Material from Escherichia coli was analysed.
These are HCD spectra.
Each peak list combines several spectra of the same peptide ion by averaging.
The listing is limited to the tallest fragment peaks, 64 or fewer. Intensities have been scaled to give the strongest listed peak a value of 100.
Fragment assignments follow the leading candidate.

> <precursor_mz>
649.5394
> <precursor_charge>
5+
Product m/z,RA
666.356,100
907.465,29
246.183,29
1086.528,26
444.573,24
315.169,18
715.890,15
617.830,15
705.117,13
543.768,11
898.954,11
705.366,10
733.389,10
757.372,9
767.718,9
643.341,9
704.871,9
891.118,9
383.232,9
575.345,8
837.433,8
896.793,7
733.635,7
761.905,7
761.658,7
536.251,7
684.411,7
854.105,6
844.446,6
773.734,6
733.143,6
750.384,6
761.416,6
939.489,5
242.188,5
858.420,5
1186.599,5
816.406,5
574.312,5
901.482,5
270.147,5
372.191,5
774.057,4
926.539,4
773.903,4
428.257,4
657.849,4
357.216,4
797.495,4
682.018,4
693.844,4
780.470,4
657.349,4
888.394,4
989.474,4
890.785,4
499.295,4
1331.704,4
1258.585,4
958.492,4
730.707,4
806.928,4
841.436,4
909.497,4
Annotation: 242.19 = int(IK), 246.18 = y2, 315.17 = b3, 357.22 = y3-H2O, 372.19 = int(KQD), 428.26 = b4, 444.57 = y12+++, 499.30 = int(KQLE), 574.31 = y10++, 575.35 = y5, 617.83 = y11++, 657.35 = y12-H2O++, 657.85 = y12-NH3++, 666.36 = y12++, 684.41 = b6, 715.89 = y13++, 730.71 = y19+++, 780.47 = b7-NH3, 797.50 = b7, 816.41 = y21+++, 837.43 = y15++, 841.44 = b14-NH3++, 844.45 = y8, 854.11 = y22+++, 896.79 = y23+++, 898.95 = b15-NH3++, 901.48 = y16++, 907.47 = b15++, 926.54 = b8, 939.49 = y24+++, 958.49 = y17-NH3++, 1331.70 = y12
Candidates:
- SNIIKQLEQEQMKQDVPSFRPGDTVEVK | very high, 99%
Mods: none | Chemical formula: C140H231N39O47S | Cleavages seen: 16 of 27 | Protein's organism: Escherichia coli